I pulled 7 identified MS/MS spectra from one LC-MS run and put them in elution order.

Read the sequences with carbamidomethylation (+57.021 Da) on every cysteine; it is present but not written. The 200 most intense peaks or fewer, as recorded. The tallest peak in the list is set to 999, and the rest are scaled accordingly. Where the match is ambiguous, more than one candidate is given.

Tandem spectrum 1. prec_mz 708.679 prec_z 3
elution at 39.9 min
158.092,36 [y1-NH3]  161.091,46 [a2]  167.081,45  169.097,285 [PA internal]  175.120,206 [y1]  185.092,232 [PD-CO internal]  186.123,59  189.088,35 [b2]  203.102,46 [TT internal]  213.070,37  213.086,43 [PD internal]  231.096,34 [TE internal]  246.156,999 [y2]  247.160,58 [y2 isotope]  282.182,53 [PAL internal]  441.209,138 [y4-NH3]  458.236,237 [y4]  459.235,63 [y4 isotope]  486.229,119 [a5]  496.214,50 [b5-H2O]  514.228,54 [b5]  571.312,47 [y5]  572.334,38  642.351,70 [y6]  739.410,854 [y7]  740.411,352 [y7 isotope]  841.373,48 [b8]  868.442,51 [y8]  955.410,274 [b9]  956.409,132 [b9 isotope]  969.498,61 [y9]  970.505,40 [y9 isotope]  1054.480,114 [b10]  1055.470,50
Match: STSTHPTENVTTEPALPDAR (prob. 99%)
Elemental formula: C88H142N26O35

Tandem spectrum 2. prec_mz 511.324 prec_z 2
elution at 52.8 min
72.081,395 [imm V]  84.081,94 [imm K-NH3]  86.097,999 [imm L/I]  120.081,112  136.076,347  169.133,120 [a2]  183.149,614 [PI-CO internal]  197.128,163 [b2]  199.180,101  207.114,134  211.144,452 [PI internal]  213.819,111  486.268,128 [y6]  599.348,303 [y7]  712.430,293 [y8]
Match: VPIIIGGAGPK (prob. 90%)
Elemental formula: C48H84N12O12

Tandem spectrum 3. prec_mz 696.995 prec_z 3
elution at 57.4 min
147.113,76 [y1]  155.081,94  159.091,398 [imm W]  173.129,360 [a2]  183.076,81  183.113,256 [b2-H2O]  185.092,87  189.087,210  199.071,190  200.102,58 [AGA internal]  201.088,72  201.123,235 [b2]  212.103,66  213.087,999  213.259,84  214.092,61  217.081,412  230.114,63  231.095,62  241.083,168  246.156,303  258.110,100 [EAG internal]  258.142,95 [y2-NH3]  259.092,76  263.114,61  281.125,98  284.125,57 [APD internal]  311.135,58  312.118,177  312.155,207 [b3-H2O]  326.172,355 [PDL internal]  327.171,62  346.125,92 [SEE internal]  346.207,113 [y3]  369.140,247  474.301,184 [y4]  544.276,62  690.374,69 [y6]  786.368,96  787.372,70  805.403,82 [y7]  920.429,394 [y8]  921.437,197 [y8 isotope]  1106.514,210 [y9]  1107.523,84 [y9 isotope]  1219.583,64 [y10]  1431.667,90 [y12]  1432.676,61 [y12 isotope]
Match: LSEEAGAPDLWDDTDKAQK (prob. 99%)
Elemental formula: C89H137N23O35

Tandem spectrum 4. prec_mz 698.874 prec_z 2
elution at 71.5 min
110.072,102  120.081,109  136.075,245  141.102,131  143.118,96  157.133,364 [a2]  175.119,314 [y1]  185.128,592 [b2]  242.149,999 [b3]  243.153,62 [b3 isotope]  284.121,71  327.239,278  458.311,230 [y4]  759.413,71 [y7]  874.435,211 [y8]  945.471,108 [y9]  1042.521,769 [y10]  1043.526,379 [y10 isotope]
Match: LAGLPADADDAVLR (prob. 99%)
Elemental formula: C60H101N17O21

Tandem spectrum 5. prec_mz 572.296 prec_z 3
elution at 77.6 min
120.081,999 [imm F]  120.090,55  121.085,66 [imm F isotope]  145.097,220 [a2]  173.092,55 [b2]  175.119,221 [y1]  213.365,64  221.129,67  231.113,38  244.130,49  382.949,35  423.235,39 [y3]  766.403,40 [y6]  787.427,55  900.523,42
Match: ATFGTLSDRLTETFR (prob. 90%)
Elemental formula: C75H119N21O25

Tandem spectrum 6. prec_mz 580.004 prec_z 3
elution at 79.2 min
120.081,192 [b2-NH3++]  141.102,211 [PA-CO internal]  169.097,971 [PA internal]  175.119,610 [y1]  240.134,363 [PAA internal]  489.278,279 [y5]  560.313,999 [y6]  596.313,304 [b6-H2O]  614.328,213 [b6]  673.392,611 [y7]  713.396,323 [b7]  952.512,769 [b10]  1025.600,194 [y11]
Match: RVDAATVPAALLATAAAR (prob. 90%)
Elemental formula: C75H132N24O23

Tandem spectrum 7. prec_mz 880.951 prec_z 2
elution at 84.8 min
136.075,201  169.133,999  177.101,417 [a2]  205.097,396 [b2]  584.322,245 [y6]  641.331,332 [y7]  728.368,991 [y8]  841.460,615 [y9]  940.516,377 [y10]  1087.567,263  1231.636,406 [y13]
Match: GFEPVGSFVISGPPASGR (prob. 90%)
Elemental formula: C80H121N21O24

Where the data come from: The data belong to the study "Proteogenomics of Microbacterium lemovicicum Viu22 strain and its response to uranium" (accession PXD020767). Taxonomy: Microbacterium sp. LEw-1055. Conditions of this sample: strain: Viu22. Peptides were produced with trypsin as the protease. These spectra were measured on Q Exactive HF.